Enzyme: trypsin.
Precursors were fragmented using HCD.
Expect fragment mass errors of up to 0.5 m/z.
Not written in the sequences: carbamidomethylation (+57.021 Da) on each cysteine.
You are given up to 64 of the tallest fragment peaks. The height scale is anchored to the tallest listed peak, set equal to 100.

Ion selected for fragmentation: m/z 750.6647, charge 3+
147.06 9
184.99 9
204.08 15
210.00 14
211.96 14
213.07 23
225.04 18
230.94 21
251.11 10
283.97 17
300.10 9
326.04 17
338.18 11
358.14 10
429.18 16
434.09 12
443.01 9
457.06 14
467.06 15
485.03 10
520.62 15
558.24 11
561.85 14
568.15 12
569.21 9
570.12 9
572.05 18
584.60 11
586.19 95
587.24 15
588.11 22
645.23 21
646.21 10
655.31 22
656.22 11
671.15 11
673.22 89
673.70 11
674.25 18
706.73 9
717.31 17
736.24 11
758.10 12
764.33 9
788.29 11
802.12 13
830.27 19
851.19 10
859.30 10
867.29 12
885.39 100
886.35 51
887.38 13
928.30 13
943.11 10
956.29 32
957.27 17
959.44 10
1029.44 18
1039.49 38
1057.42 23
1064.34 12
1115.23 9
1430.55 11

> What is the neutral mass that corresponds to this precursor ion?
That works out to 2248.972 Da: (m/z − 1.00728) × 3.

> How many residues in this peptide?
The peptide is 20 residues long.

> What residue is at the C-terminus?
Serine, S.

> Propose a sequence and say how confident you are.
RSNVESPDATEEDFTSHIES
Match confidence: 0.99

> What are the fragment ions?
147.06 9 none
184.99 9 none
204.08 15 none
210.00 14 none
211.96 14 none
213.07 23 none
225.04 18 none
230.94 21 none
251.11 10 none
283.97 17 none
300.10 9 none
326.04 17 none
338.18 11 none
358.14 10 b3
429.18 16 a4
434.09 12 none
443.01 9 none
457.06 14 b4
467.06 15 none
485.03 10 y4
520.62 15 none
558.24 11 a5
561.85 14 none
568.15 12 b5-H2O
569.21 9 none
570.12 9 none
572.05 18 y5
584.60 11 none
586.19 95 b5
587.24 15 b5 isotope
588.11 22 y10-H2O²⁺
645.23 21 a6
646.21 10 none
655.31 22 b6-H2O or y6-H2O
656.22 11 none
671.15 11 none
673.22 89 y6 or b6
673.70 11 none
674.25 18 none
706.73 9 b13-H2O²⁺
717.31 17 none
736.24 11 none
758.10 12 none
764.33 9 none
788.29 11 none
802.12 13 none
830.27 19 none
851.19 10 none
859.30 10 none
867.29 12 b8-H2O
885.39 100 b8
886.35 51 b8 isotope
887.38 13 none
928.30 13 none
943.11 10 none
956.29 32 b9
957.27 17 b9 isotope
959.44 10 none
1029.44 18 none
1039.49 38 none
1057.42 23 b10
1064.34 12 y9
1115.23 9 none
1430.55 11 b13

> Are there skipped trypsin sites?
The missed-cleavage count is 1, with no cut after R1.

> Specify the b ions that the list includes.
b3, b4, b5, b8, b9, b10 and b13.

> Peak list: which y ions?
y4, y5 and y9.